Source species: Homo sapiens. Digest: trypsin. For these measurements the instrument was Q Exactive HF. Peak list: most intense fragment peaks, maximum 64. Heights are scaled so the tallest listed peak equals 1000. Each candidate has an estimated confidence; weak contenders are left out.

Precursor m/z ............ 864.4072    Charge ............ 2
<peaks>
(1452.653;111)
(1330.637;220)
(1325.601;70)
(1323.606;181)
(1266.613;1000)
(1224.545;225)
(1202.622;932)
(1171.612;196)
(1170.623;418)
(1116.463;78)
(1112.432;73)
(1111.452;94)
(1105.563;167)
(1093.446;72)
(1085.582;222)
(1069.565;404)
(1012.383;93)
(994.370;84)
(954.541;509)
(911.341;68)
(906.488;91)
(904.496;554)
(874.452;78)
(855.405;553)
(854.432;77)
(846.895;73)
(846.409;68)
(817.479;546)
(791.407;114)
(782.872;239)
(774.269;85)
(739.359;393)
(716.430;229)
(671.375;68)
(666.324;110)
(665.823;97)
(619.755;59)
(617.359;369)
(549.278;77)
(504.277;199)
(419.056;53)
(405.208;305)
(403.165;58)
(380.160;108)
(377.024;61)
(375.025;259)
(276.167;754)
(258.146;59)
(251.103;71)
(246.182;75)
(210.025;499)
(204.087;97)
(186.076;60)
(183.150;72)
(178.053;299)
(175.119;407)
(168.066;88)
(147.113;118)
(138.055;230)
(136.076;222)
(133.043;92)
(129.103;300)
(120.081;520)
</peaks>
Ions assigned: 120.081 [immonium F] | 133.043 [immonium C(cam)] | 136.076 [immonium Y] | 175.119 [y1] | 251.103 [b2] | 276.167 [y2] | 380.160 [b3-H2O] | 405.208 [y3] | 504.277 [y4] | 617.359 [y5] | 665.823 [y11(2+)] | 666.324 [y11(2+) isotope] | 716.430 [y6] | 739.359 [y12(2+)] | 774.269 [b6] | 782.872 [y13(2+)] | 817.479 [y7] | 855.405 [precursor-H2O(2+)] | 911.341 [b7] | 954.541 [y8] | 994.370 [b8-H2O] | 1012.383 [b8] | 1069.565 [y9] | 1093.446 [b9-H2O] | 1111.452 [b9] | 1170.623 [y10] | 1224.545 [b10] | 1323.606 [b11] | 1330.637 [y11] | 1452.653 [b12]
Proposed peptides:
1. YSFC[Carbamidomethyl]TDHTVLVQ[Deamidated]TR (firm, 99%)
Chemical formula: C75H114N20O25S | Theoretical neutral mass: 1726.7985 Da | Matched intensity: 55% | Cleavages seen: 13 of 13 | Protein: Fibronectin (FN1, P02751) | Protein positions: 398-411 | Observed mass: 1726.800 Da | Order not shown by the fragments: none